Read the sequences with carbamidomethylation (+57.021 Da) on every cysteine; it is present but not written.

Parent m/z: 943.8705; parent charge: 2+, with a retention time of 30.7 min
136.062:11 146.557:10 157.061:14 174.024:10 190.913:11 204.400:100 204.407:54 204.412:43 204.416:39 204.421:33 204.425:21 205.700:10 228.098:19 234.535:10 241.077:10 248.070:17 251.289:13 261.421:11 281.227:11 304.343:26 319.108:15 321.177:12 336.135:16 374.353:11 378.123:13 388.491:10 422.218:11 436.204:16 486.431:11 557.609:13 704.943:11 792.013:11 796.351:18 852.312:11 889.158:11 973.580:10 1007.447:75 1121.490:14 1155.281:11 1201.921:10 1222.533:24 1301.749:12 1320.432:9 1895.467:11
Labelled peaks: {"y9": 1007.447, "y11": 1222.533, "y7": 796.351, "b2": 248.070, "y4": 436.204, "b3": 319.108, "y10": 1121.490, "y3": 321.177, "b12-H2O": 1320.432}
Best hit: SCACGETNPNSCIDSSK, probability 0.99
PTMs: only the fixed ones
Calculated monoisotopic mass: 1885.7241 Da
Precursor mass error: +1.3 ppm
Bond coverage: 8 of 16

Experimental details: The proteins underwent trypsin digestion. The mass spectrometer used for acquisition was Q Exactive.